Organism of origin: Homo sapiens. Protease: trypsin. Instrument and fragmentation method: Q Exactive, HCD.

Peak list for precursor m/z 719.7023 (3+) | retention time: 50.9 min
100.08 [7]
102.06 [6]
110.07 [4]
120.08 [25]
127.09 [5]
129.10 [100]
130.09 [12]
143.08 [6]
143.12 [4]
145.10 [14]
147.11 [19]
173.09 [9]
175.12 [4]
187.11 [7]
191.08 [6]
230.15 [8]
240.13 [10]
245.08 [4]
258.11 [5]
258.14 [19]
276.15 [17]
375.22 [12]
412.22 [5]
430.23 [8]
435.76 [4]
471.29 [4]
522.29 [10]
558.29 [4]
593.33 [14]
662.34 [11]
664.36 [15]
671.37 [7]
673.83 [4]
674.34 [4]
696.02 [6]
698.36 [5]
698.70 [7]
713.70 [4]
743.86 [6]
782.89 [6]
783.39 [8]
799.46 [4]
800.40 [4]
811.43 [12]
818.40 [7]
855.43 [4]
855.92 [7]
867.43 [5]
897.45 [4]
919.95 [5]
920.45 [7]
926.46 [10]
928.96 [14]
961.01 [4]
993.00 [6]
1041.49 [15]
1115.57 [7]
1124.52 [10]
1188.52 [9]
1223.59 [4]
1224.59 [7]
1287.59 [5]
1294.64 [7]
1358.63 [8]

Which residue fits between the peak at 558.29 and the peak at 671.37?
That is a gap of 113.08, so it matches leucine or isoleucine (L/I) (residue mass 113.08).

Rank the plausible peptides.
ATKEQLKAVM[+15.9949]DDFAAFVEK - 99%

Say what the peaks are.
{"102.06": "E immonium", "120.08": "F immonium", "129.10": "y1-18", "130.09": "y1-17", "143.08": "internal AA", "145.10": "a2", "147.11": "y1", "173.09": "b2", "230.15": "internal TK", "258.11": "internal EQ", "258.14": "y2-18", "276.15": "y2", "375.22": "y3", "412.22": "b4-18", "430.23": "b4", "435.76": "b8^2+", "522.29": "y4", "558.29": "b5", "593.33": "y5", "662.34": "y17^3+", "664.36": "y6", "671.37": "b6", "673.83": "b12^2+", "674.34": "b12^2+ iso1", "696.02": "y18^3+", "698.36": "p-64^3+", "698.70": "p-64^3+ iso1", "713.70": "p-18^3+", "743.86": "y13^2+", "782.89": "b14^2+", "783.39": "b14^2+ iso1", "799.46": "b7", "800.40": "y14^2+", "811.43": "y7", "818.40": "b15^2+", "855.43": "y15-18^2+", "855.92": "y15-17^2+", "919.95": "y16-18^2+", "920.45": "y16-17^2+", "926.46": "y8", "928.96": "y16^2+", "961.01": "y17-64^2+", "993.00": "y17^2+", "1041.49": "y9", "1124.52": "y10-64", "1188.52": "y10", "1223.59": "y11-64", "1224.59": "y11-64 iso1", "1287.59": "y11", "1294.64": "y12-64", "1358.63": "y12"}